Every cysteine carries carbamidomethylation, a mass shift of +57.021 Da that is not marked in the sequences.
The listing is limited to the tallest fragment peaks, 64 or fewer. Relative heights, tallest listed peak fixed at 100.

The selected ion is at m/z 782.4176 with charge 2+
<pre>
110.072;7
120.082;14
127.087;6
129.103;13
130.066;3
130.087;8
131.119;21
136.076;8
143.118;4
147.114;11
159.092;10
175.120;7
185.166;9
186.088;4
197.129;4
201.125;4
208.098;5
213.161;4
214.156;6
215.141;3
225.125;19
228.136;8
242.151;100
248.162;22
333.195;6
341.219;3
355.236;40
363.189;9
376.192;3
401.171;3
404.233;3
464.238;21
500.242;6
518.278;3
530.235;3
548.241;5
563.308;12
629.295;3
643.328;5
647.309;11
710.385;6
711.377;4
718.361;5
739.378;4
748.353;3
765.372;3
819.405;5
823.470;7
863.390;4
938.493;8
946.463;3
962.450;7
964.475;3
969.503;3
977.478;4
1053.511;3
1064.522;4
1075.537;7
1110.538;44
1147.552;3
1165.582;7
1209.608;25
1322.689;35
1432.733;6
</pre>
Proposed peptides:
- IQLVGDDLFVTN[Deamidated]TK [0.99]
Modified residues: deamidation on N12; Molecular formula: C70H114N16O24; Theoretical neutral mass: 1562.8192 Da; Mass error: +0.9 ppm; Explained intensity: 66%; Residues whose order the peaks leave open: I1-Q2, D7-F9
Fragment assignments: 147.114 (y1), 248.162 (y2), 363.189 (y3), 464.238 (y4), 563.308 (y5), 938.493 (y8), 1053.511 (y9), 1110.538 (y10), 1209.608 (y11), 1322.689 (y12), 242.151 (b2), 355.236 (b3), 129.103 (y1-H2O), 130.087 (y1-NH3), 1432.733 (y13-H2O), 225.125 (b2-NH3), 214.156 (a2), 185.166 (int. LV-CO), 201.125 (int. VT), 213.161 (int. LV), 341.219 (int. QLV), 401.171 (int. GDDL), 120.082 (immonium F)

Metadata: organism=Enterobacter cloacae. Recorded for this sample: strain: ATCC 23355; material: cell lysate; extract: streptavidin enrichment of click-labelled proteins. The protease here was trypsin. Data acquired on Q Exactive Plus. Where isotope peaks gave a fragment's charge, it was converted to its singly charged m/z.